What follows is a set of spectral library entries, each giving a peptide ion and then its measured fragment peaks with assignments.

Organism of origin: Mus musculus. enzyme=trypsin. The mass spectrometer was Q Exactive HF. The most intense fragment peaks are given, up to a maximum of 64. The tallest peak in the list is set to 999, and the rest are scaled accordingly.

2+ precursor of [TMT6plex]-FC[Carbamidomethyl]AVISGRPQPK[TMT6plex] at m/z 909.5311
115.087 37
155.126 30
156.124 27
158.136 33
173.150 61
176.160 64
186.153 57
188.160 78
226.119 48 internal-PQ
229.167 26
230.171 999 cleaved tag
232.075 27 internal-C[Carbamidomethyl]A
331.144 34 internal-C[Carbamidomethyl]AV
349.244 151 a1
376.276 102 y1
377.239 205 b1
463.310 44
473.329 508 y2
509.276 106 a2
537.270 210 b2
580.313 112 a3
584.357 24 y3-NH3
587.430 54
591.367 26
608.308 281 b3
679.382 91 a4
698.442 243 y4
707.377 269 b4
730.899 55
815.542 73
820.461 127 b5
837.516 26 y5-NH3
858.491 42
894.536 38 y6-NH3
901.013 95 parent-NH3++
901.516 135 parent-NH3++ isotope
907.493 48 b6
911.564 43 y6
964.510 27 b7
981.557 66
998.596 84 y7
1004.599 31
1078.593 30
1094.654 47 y8-NH3
1103.591 72 b8-NH3
1111.683 86 y8
1120.614 31 b8
1129.706 29
1210.747 60 y9
1281.786 63 y10
1303.661 29
1441.818 104 y11
1442.819 109 y11 isotope
1460.793 24
1461.792 27
1588.888 49
1589.889 68
1642.900 29
1643.899 60
1644.900 79
1659.926 70
1660.926 278
1661.926 314
1663.935 267
Est. probability: 99%

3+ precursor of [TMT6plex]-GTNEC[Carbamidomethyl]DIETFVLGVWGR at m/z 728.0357
102.056 114 E immonium
112.088 41 R-NH3 immonium
116.071 34
120.081 438 F immonium
133.043 58 C(cam) immonium
136.076 37
158.093 56 y1-NH3
159.092 254 W immonium
175.119 206 y1
183.149 39
185.056 31
195.077 49
201.124 74
213.087 110
215.114 48 y2-NH3
219.150 48
221.129 73 internal-TF-CO
230.170 296 cleaved tag
232.141 77 y2
243.134 40 internal-IE
244.108 31 internal-WG
249.123 52 internal-TF
270.181 53 internal-VLG
276.065 84 internal-C[Carbamidomethyl]D
287.192 35 b1
315.259 96
316.166 68
324.680 34
326.171 45
329.193 250
333.159 42
343.255 164
376.276 174
384.167 61
388.239 74 b2
401.194 133 y3-NH3
418.220 112 y3
444.220 70
453.695 39
475.345 43
489.360 65
502.283 210 b3
505.318 30
517.288 58 y4
574.311 418 y5
603.331 87 a4
626.372 172
631.326 250 b4
644.339 44
687.395 285 y6
763.360 56 a5
786.463 164 y7
791.357 85 b5
834.400 40
840.468 118
888.374 43 b6-H2O
889.358 33 b6-NH3
906.384 999 b6
933.533 94 y8
1019.467 117 b7
1034.580 120 y9
1148.510 81 b8
1163.624 78 y10
1231.549 116 b9-H2O
Est. probability: 99%

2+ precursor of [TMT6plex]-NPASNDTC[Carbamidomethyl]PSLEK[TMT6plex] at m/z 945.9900
110.072 21
133.043 18 C(cam) immonium
141.102 34 internal-PA-CO
169.097 43 internal-PA
173.150 90
175.119 56
175.157 51
176.160 82
186.153 49
188.160 74
229.166 32
230.171 999 cleaved tag
247.197 25
248.181 18
256.130 23 internal-PAS
259.093 19
299.193 32
316.219 262 a1
317.109 22 internal-SND
343.210 26
344.213 603 b1
359.213 21
370.173 25 internal-PASN
376.276 384 y1
427.220 29 internal-PSLE
441.266 85 b2
484.309 76 a3
485.200 64 internal-PASND
487.306 28 y2-H2O
495.277 29 b3-NH3
504.334 24
505.318 159 y2
512.304 120 b3
568.238 24
571.338 30 a4
599.336 62 b4
602.339 24
617.332 90
618.403 88 y3
645.365 26
647.375 18
648.372 20
705.435 54 y4
713.377 43 b5
730.442 33
731.437 123
784.480 29 y5-H2O
802.489 451 y5
811.378 26 b6-NH3
828.407 181 b6
929.452 44 b7
937.474 29 parent-NH3++
962.519 81 y6
1061.494 50 a8
1063.568 98 y7
1089.491 44 b8
1178.589 31 y8
1233.657 20
1292.637 19 y9
1379.673 35 y10
1547.754 53 y12
1733.853 22
1735.872 19
1736.851 28
Est. probability: 99%

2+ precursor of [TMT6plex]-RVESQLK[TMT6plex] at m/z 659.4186
110.072 75
112.088 52 R-NH3 immonium
173.150 72
175.119 119
176.160 88
186.153 63
188.160 97
199.051 64
230.171 999 cleaved tag
247.197 50
273.212 51
287.192 181
341.251 48
344.250 267
358.266 168 y1-H2O
369.245 134
373.163 78
376.276 345 y1
386.266 229
440.320 56
443.284 93
445.243 43
459.313 93
468.315 64 b2-NH3
469.296 49
487.309 336
489.360 108 y2
544.330 48
572.333 51
580.855 62
586.390 71 a3
588.357 347
597.357 143 b3-NH3
598.342 65
614.385 162 b3
616.352 338
617.386 53
631.325 50
638.407 59
650.409 64 parent-H2O++
650.905 574 parent-NH3++
684.390 63 b4-NH3
701.414 49 b4
704.452 155 y4
784.454 55
812.449 131 b5-NH3
829.477 69 b5
833.495 77 y5
914.566 123 a6
925.532 78 b6-NH3
932.564 138 y6
942.558 75 b6
943.548 85
960.571 235
1071.640 52
1088.665 82
1128.664 39
1142.677 188
1143.677 249
1145.686 224
1159.704 286
1160.702 584
1162.712 386
1163.711 415
Est. probability: 99%

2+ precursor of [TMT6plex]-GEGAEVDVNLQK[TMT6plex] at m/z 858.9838
110.072 67
173.150 55
175.157 26
176.160 67
186.153 57
188.160 88
215.103 36 internal-VD
230.171 999 cleaved tag
259.197 30 a1
287.192 125 b1
313.244 40
329.146 37 internal-DVN
331.218 36
359.213 79
376.276 420 y1
388.240 134 a2
416.235 214 b2
445.261 28 a3
472.297 52
473.257 111 b3
486.324 27 y2-H2O
487.308 64 y2-NH3
504.336 208 y2
516.299 130 a4
543.336 44
544.294 197 b4
589.388 113
617.420 141 y3
645.342 138 a5
672.381 28
673.337 478 b5
704.416 50
714.437 37 y4-NH3
731.462 161 y4
744.413 53 a6
772.403 140 b6
800.436 39
815.448 29
830.532 198 y5
850.474 45 parent-NH3++
869.423 34 b7-H2O
886.427 34
887.433 730 b7
945.560 82 y6
958.508 31 a8
986.500 133 b8
1044.629 69 y7
1072.549 33 a9
1100.543 231 b9
1129.596 33
1173.669 27 y8
1185.631 34 a10
1213.630 76 b10
1301.721 36 y10
1341.686 47 b11
1342.669 38
1359.702 29
1487.789 24
1541.799 28
1542.799 29
1544.807 30
1558.839 57
1559.831 91
1562.839 100
Est. probability: 99%